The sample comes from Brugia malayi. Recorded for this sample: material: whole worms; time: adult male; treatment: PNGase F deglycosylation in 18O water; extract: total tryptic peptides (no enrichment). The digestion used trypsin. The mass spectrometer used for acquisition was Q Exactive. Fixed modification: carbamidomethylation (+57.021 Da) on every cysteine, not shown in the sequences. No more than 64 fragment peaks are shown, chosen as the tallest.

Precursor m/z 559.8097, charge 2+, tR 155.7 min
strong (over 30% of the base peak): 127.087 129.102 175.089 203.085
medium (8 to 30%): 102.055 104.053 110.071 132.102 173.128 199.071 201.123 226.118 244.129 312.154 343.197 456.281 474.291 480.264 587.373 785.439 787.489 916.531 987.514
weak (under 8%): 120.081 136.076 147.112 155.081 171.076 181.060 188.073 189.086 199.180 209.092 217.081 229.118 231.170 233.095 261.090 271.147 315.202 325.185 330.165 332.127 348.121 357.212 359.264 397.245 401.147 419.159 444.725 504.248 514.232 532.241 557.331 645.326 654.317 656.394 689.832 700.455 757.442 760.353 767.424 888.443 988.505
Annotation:
102.06,immonium E
104.05,immonium M
132.10,y1
175.09,a2
203.09,b2
231.17,y2
312.15,ESL-18 internal
330.17,ESL internal
332.13,b3
343.20,DKV internal
348.12,MES internal
357.21,IDK internal
359.26,y3
401.15,b4-18
419.16,b4
444.73,b8^2+
456.28,y4-18
474.29,y4
504.25,a5
514.23,b5-18
532.24,b5
587.37,y5
645.33,b6
700.46,y6
760.35,b7
787.49,y7
888.44,b8
916.53,y8
987.51,b9
Interpretation: AMESLIDKVL
Confidence in the match: near certain, 99%
Other contenders: -
Formula: C49H87N11O16S
Precursor mass error: -0.4 ppm
Matched intensity: 46%
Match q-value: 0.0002
From protein: Transaldolase (bma-tald-1, A0A0K0IZT0)
Position in protein: 313-322
Organism: Brugia malayi
Precursor neutral mass: 1117.605 Da
Order not shown by the fragments: A1-M2